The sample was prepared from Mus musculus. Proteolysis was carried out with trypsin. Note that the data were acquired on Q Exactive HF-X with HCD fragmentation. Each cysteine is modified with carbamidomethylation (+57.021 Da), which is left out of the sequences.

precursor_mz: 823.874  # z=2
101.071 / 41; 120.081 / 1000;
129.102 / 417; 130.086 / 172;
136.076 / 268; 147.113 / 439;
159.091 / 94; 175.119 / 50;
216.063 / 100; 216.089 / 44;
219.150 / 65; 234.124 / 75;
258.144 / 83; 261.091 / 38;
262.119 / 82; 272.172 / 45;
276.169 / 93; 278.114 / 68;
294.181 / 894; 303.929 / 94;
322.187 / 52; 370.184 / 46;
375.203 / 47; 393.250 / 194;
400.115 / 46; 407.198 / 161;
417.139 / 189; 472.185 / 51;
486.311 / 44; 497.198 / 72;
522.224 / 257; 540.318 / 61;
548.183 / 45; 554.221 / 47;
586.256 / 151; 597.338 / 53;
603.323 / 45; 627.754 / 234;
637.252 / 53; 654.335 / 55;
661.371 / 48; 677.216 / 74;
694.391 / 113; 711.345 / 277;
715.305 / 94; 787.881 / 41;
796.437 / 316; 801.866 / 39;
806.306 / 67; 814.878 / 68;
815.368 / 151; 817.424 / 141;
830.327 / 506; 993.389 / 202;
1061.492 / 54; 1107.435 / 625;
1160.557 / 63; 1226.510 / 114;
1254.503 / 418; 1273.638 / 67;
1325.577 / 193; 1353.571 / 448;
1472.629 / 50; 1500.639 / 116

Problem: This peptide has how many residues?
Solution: It contains 13 residues.

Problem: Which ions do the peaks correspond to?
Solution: 120.081: F immonium | 129.102: y1-H2O | 130.086: y1-NH3 | 136.076: Y immonium | 147.113: y1 | 234.124: internal NF-CO | 262.119: internal NF | 276.169: y2-H2O | 278.114: internal YN | 294.181: y2 | 370.184: b3 | 393.250: y3 | 497.198: b8²⁺ | 540.318: y4 | 554.221: b9²⁺ | 586.256: b5 | 627.754: b10²⁺ | 715.305: b6 | 814.878: parent-H2O²⁺ | 815.368: parent-NH3²⁺ | 817.424: y6 | 830.327: b7 | 993.389: b8 | 1061.492: y8 | 1107.435: b9 | 1226.510: a10 | 1254.503: b10 | 1325.577: a11 | 1353.571: b11 | 1500.639: b12

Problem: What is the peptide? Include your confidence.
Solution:
1) [+42.0106]-GNRTDEDYNFVFK (prob. 0.99)

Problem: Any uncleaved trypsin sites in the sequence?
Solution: Uncut after R3; total 1.

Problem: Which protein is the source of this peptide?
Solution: Ras-related protein Rab-25 (Rab25, Q9WTL2), residues 2 to 14.

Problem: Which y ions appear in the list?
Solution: y1, y2, y3, y4, y6 and y8.

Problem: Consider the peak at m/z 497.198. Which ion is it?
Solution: At m/z 497.198: b8²⁺, corresponding to the first 8 residues (GNRTDEDY), charge 2+.